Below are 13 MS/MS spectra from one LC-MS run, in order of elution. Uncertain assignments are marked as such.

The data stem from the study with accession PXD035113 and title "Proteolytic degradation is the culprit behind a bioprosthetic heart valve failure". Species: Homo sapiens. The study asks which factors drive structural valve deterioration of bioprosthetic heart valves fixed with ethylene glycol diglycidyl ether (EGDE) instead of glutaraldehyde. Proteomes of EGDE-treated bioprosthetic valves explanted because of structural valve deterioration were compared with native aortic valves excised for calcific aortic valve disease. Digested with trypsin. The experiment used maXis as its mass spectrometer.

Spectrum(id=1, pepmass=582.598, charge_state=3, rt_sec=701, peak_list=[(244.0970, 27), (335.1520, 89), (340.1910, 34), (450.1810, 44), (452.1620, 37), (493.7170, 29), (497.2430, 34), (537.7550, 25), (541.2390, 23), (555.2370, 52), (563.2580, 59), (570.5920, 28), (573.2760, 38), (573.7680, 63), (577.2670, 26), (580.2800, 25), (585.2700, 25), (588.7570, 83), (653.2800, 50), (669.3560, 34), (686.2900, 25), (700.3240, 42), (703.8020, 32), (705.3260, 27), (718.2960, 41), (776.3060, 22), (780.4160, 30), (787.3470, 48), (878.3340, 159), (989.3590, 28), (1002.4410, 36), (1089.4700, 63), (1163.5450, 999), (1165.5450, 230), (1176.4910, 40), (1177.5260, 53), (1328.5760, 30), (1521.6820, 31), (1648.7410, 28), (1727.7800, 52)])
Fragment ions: y2 (335.1520), b3 (340.1910), y3 (450.1810), y4 (563.2580), y11^2 (588.7570), y12^2 (653.2800), y5 (700.3240), y13^2 (703.8020), y6 (787.3470), y9 (1002.4410), y10 (1089.4700), y11 (1176.4910), y15 (1648.7410)
Ranked matches:
1. PELTESSGSASHIDC(+57.02)R (99%)
Modified residues: carbamidomethylation on C15
Molecular formula: C69H112N22O29S
Theoretical neutral mass: 1744.7686 Da

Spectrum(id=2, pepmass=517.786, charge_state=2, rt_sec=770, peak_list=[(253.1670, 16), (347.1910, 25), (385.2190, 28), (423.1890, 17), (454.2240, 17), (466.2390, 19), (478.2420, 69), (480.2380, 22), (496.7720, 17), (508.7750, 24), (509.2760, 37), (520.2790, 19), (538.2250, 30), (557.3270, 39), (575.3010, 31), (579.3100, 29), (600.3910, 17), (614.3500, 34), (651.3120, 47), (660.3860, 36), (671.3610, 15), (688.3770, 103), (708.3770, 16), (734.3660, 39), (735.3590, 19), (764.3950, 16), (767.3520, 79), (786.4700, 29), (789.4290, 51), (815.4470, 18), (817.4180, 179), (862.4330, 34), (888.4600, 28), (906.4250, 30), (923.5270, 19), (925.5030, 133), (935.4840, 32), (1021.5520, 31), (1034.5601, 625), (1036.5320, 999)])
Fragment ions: y3 (347.1910), b5 (478.2420), parent-H2O^2 (508.7750), parent-NH3^2 (509.2760), y5 (557.3270), b6 (575.3010), y6 (614.3500), a7 (660.3860), b7 (688.3770), a8 (789.4290), b8 (817.4180), b9 (888.4600), parent (1034.5601)
Ranked matches:
1. HT(-18.01)SLGPLEAK (50%)
2. HTS(-18.01)LGPLEAK (35%)
Positional isomers that this scan does not fully resolve.

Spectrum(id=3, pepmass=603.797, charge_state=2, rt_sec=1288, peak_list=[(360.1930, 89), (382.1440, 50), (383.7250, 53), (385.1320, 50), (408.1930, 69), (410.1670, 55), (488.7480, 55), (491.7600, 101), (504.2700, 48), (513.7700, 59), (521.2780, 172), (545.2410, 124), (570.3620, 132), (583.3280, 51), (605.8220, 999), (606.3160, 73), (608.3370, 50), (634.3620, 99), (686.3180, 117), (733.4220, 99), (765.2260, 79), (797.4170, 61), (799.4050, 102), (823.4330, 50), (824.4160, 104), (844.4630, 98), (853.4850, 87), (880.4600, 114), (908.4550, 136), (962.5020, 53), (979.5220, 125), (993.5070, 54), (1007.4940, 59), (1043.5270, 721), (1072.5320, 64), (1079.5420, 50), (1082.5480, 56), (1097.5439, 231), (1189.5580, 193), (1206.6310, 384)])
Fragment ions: int. T(-18.01)YL (360.1930), y3 (408.1930), b3 (410.1670), y4 (521.2780), y5-CH4SO (570.3620), y5 (634.3620), b5 (686.3180), y6-CH4SO (733.4220), y6 (797.4170), b6 (799.4050), y7 (880.4600), y8-CH4SO (979.5220), y8 (1043.5270)
Ranked matches:
1. YYT(-18.01)YLIM(+15.99)NK (90%)
Modified residues: dehydration on T3 and oxidation on M7
Molecular formula: C58H83N11O15S
Theoretical neutral mass: 1205.5791 Da

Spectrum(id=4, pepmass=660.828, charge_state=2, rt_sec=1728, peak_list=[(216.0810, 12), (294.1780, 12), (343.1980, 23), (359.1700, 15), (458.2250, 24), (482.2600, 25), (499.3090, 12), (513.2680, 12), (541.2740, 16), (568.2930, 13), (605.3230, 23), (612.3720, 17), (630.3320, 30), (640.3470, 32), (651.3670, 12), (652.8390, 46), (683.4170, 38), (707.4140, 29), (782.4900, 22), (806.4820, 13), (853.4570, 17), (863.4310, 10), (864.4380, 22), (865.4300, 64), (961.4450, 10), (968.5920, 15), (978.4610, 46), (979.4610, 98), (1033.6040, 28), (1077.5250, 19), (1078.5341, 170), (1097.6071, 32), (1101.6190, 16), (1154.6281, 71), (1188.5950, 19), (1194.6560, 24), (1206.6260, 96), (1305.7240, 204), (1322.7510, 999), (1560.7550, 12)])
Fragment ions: y2 (294.1780), b3 (343.1980), b4 (458.2250), y4 (482.2600), y7 (863.4310), y8 (978.4610), y9 (1077.5250), y10-NH3 (1188.5950)
Ranked matches:
1. DKVN(+0.98)SFFSTFK (85%)
Modified residues: deamidation on N4
Molecular formula: C62H89N13O19
Theoretical neutral mass: 1319.6398 Da

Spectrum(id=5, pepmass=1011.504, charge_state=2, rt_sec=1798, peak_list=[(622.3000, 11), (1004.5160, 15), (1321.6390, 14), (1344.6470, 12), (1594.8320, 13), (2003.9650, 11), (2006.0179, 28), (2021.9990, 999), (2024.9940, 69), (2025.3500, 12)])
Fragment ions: b5 (622.3000), b11 (1321.6390), parent (2021.9990)
Ranked matches:
1. (+57.02)-VQEAHLTEDQIFYFPK (15%)
2. VQEAHLTED(+57.02)QIFYFPK (10%)
3. VQEAH(+57.02)LTEDQIFYFPK (5%)
4. VQEAHLTE(+57.02)DQIFYFPK (5%)
Positional isomers that this scan does not fully resolve.

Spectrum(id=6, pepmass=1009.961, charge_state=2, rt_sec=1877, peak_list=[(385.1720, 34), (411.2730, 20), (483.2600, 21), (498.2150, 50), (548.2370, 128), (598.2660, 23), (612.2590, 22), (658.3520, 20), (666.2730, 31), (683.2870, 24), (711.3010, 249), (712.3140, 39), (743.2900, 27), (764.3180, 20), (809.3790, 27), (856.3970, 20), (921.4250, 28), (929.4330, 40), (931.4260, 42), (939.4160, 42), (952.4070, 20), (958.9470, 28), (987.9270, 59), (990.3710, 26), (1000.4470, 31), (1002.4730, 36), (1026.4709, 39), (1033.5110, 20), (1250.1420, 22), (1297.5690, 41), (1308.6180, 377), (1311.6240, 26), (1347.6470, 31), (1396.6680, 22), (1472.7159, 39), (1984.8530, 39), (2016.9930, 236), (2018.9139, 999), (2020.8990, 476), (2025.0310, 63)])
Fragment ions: b3 (385.1720), y3 (498.2150), b4 (548.2370), y4 (612.2590), b5 (711.3010), y5 (743.2900), y13-NH3^2 (809.3790), y6 (856.3970), y8 (1026.4709), y11 (1308.6180), parent (2018.9139)
Ranked matches:
1. (+57.02)-TPEYYPNAGLIMNYC(+57.02)R (70%)

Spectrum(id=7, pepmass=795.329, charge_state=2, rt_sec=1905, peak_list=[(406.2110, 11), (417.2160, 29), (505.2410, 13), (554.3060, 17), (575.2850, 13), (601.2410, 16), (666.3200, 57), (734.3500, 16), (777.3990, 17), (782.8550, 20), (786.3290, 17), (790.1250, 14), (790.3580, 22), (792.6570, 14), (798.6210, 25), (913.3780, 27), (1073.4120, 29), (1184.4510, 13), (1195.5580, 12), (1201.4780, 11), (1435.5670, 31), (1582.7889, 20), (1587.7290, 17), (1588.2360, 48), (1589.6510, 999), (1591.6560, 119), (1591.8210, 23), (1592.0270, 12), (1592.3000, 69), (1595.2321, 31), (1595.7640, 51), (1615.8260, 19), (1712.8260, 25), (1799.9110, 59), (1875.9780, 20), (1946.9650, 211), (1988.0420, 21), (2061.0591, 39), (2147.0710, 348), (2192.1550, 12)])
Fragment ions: y10^2 (601.2410), y6 (666.3200), parent-H2O^2 (786.3290), y8 (913.3780), y9 (1073.4120), y10-NH3 (1184.4510), y10 (1201.4780), y12 (1435.5670), parent (1589.6510)
Ranked matches:
1. PGSFQC(+57.02)SC(+57.02)PSSGYR (90%)
Modified residues: carbamidomethylation on C6 and carbamidomethylation on C8
Molecular formula: C65H96N20O23S2
Theoretical neutral mass: 1588.6399 Da

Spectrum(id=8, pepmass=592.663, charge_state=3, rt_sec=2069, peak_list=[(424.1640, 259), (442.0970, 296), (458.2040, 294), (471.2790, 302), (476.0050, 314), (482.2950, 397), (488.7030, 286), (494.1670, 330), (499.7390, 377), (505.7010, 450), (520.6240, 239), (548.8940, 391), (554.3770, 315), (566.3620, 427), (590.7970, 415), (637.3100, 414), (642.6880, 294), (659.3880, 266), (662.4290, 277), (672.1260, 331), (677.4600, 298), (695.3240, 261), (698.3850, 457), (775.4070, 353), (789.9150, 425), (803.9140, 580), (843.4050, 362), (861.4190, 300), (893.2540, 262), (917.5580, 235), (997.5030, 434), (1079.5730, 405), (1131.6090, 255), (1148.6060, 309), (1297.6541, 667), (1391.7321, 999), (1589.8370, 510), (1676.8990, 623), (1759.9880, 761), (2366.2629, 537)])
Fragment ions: none made
Ranked matches: no peptide assigned

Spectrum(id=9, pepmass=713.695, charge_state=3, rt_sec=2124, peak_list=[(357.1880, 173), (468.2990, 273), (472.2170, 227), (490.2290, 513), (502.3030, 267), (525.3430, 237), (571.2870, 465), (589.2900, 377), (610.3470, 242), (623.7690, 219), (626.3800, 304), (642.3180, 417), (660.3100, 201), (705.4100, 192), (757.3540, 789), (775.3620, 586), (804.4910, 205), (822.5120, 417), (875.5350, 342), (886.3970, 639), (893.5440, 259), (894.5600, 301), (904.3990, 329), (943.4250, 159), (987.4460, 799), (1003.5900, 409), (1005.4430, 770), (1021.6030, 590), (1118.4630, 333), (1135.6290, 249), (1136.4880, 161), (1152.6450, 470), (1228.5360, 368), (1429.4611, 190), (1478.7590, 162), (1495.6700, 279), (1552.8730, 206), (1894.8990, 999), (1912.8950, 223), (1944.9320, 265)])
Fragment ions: none made
Ranked matches: no reliable match

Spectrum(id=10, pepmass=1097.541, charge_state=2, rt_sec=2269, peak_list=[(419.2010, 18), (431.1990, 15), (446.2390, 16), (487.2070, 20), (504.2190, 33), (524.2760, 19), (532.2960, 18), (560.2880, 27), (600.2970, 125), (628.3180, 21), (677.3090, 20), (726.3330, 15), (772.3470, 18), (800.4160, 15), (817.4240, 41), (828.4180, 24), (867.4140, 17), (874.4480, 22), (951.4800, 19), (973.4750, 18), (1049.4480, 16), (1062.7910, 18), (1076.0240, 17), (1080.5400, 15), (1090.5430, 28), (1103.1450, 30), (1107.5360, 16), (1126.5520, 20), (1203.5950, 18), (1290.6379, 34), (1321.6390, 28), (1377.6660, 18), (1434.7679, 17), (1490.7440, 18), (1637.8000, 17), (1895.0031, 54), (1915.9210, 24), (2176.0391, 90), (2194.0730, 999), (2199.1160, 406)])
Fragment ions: b7 (560.2880), b10 (817.4240), y8 (828.4180), y16^2 (874.4480), y11 (1290.6379), y12 (1377.6660), y13 (1490.7440), b20-H2O (1915.9210), parent (2194.0730)
Ranked matches:
1. GGGAGFISGLSYLE(+57.02)LDNPAGNK (25%)
2. GGGAGFISGLSYLELD(+57.02)NPAGNK (5%)
Positional isomers that this scan does not fully resolve.

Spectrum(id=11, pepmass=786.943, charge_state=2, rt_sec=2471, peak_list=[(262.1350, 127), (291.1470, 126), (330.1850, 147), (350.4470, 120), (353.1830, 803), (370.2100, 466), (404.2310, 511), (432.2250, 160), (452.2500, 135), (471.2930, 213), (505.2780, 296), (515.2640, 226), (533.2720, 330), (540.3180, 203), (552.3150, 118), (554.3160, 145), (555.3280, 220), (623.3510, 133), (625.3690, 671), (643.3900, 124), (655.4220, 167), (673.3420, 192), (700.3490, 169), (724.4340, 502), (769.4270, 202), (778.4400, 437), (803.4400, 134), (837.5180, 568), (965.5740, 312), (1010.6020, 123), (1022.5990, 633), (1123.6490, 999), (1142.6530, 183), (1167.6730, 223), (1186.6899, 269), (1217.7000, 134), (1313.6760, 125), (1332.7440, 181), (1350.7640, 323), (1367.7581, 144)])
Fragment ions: none made
Ranked matches: no reliable match

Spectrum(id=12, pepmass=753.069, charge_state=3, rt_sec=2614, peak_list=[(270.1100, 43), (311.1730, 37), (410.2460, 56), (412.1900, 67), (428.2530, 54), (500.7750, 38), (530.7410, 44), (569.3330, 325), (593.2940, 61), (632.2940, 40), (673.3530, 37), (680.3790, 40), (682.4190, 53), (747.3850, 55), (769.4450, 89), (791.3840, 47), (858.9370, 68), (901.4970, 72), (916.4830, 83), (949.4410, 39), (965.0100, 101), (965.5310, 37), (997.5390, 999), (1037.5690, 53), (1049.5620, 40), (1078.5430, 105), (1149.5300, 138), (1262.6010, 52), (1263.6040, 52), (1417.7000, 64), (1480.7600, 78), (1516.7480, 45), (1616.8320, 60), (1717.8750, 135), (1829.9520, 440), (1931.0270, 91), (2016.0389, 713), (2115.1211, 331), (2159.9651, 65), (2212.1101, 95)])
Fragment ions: b3-H2O (311.1730), b4-H2O (410.2460), b4 (428.2530), y10-NH3^2 (632.2940), parent-NH3^3 (747.3850), y14^2 (858.9370), b16-NH3^2 (901.4970), y16^2 (965.0100), y18-NH3^2 (1049.5620), y10-H2O (1262.6010), y10-NH3 (1263.6040), y11 (1417.7000), y12 (1516.7480), b14-NH3 (1616.8320), y15 (1829.9520), b17-NH3 (1931.0270), y17 (2016.0389), y18 (2115.1211)
Ranked matches:
1. (+43.01)-VVSVLTVVHQDWLNGKEYK (35%)

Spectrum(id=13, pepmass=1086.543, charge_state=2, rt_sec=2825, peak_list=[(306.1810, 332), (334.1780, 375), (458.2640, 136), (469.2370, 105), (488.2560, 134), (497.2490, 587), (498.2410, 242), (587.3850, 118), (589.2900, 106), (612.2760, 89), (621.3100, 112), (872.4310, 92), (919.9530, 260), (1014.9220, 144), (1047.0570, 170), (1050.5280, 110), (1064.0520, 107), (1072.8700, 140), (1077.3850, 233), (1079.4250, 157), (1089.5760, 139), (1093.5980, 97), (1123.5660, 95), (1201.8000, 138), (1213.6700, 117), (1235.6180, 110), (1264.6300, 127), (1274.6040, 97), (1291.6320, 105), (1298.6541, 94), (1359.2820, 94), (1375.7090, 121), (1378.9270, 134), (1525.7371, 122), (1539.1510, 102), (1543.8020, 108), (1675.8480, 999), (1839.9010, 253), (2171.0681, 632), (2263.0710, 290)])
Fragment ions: a2 (306.1810), b2 (334.1780), a3 (469.2370), b3 (497.2490), y4 (621.3100), y14^2 (919.9530), b9 (1123.5660), b10-H2O (1291.6320), y13 (1675.8480)
Ranked matches:
1. (+57.02)-YIYPLDSLTWIEYWPR (40%)